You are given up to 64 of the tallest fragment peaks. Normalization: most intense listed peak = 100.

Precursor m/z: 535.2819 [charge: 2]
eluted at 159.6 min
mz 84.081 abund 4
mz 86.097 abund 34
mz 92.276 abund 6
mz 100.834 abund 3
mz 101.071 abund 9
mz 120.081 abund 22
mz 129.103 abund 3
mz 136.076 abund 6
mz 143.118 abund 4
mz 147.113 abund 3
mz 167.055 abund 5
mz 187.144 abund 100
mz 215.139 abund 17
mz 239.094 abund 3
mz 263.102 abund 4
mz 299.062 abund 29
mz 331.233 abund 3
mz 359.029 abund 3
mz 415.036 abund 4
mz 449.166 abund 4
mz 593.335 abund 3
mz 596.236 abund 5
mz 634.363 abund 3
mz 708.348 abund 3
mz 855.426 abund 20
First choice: TIFDFDAIK
Conf.: 99%
Modifications: none
Calculated monoisotopic mass: 1068.5492 Da
Precursor error: +0.1 ppm
Explained intensity: 74%
Cleavages seen: 5 of 8
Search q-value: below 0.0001
Neutral mass: 1068.549 Da
Order not fixed by the main ion series: T1-I2, F5-D6, A7-I8
What each peak is: 84.08 K-NH3 immonium, 86.10 L/I immonium, 120.08 F immonium, 129.10 y(1)-H2O+, 147.11 y(1)+, 187.14 a(2)+, 215.14 b(2)+, 263.10 FD internal, 331.23 y(3)+, 449.17 DFDA internal, 593.34 y(5)+, 708.35 y(6)+, 855.43 y(7)+

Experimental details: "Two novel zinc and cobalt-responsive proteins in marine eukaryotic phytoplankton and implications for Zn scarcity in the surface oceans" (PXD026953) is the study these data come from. The sample: organism: Thalassiosira pseudonana; strain: CCMP1335; material: whole cells; treatment: zinc added (no cobalt); time: log phase; medium: EDTA-buffered trace metal seawater medium. For digestion, trypsin was used. Mass spectrometer: Q Exactive.